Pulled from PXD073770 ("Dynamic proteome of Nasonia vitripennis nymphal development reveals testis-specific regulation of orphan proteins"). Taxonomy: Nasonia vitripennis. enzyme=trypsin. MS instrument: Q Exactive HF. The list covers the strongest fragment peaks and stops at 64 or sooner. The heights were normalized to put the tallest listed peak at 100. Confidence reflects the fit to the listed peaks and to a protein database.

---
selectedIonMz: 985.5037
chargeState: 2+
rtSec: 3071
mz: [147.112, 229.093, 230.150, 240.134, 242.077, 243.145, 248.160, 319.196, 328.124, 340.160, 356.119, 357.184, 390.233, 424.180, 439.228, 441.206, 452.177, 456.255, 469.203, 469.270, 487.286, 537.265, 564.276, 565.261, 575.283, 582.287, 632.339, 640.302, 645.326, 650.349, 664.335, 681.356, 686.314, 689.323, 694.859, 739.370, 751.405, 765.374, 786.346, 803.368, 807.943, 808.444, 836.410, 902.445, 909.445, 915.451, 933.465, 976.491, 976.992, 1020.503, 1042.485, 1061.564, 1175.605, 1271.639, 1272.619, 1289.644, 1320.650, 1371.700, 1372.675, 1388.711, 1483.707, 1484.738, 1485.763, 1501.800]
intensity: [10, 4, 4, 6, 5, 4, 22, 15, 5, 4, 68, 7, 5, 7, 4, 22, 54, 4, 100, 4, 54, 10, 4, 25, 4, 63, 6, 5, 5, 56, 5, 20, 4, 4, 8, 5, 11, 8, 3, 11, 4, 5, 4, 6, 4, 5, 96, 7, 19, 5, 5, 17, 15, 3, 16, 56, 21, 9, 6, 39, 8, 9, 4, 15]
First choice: SN[-17.0265]GNLLVNNKPADYPAATK
Estimated confidence: 60%
Not ruled out: SNGN[-17.0265]LLVNNKPADYPAATK, probability 10%
The peaks do not settle the modification site.
Ions assigned (best match):
y1	147.112
int. NN	229.093
y2-H2O	230.150
int. PAA	240.134
b3	242.077
int. NK	243.145
y2	248.160
y3	319.196
a4	328.124
b4	356.119
int. NNK	357.184
y4	390.233
a5	441.206
b5-NH3	452.177
int. VNNK	456.255
b5	469.203
y5	487.286
b6-H2O	564.276
b6-NH3	565.261
b6	582.287
y6-H2O	632.339
y12++	645.326
y6	650.349
b7	681.356
y13++	694.859
y14++	751.405
y7	765.374
y15++	807.943
y15++ 13C	808.444
y8	836.410
b9	909.445
y9-H2O	915.451
y9	933.465
precursor-H2O++	976.491
precursor-NH3++	976.992
b10-NH3	1020.503
y10	1061.564
y11	1175.605
y12-H2O	1271.639
y12-NH3	1272.619
y12	1289.644
b13	1320.650
y13	1388.711
b14	1483.707
y14	1501.800